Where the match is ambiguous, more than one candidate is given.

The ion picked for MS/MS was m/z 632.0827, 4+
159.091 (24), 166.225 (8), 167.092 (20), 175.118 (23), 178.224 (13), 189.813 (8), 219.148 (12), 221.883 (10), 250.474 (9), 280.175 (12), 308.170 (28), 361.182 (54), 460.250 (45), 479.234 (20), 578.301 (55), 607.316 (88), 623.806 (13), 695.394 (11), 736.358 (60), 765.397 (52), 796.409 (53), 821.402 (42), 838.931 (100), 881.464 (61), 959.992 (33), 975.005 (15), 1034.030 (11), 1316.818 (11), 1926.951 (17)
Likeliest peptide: (cam)-HLNGVWGLGERPGVFIEFVADR
Assignment confidence: 40%
Other contenders: H(cam)LNGVWGLGERPGVFIEFVADR (35%)
The peaks do not settle the modification site.
Annotated peaks (first sequence): b15++ (838.93) | y5 (607.32) | y16++ (881.46) | y6 (736.36) | b5 (578.30) | y3 (361.18) | y14++ (796.41) | b14++ (765.40) | y4 (460.25) | b7 (821.40) | b17++ (959.99) | b2 (308.17) | imm W (159.09) | y1 (175.12) | a1 (167.09) | b4 (479.23) | a2 (280.18)

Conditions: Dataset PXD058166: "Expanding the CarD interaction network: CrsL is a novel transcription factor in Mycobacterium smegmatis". Taxonomy: Mycolicibacterium smegmatis. Sample conditions: material: cells; genotype: ApeB-FLAG; treatment: anhydrotetracycline induction; dose: 10 ng/mL anhydrotetracycline; time: stationary phase (24 h); medium: Middlebrook 7H9 with 0.2% glycerol and 0.05% Tween 80; extract: anti-FLAG immunoprecipitation eluate. Protease: trypsin. Mass spectrometer Orbitrap Fusion Lumos, fragmentation HCD.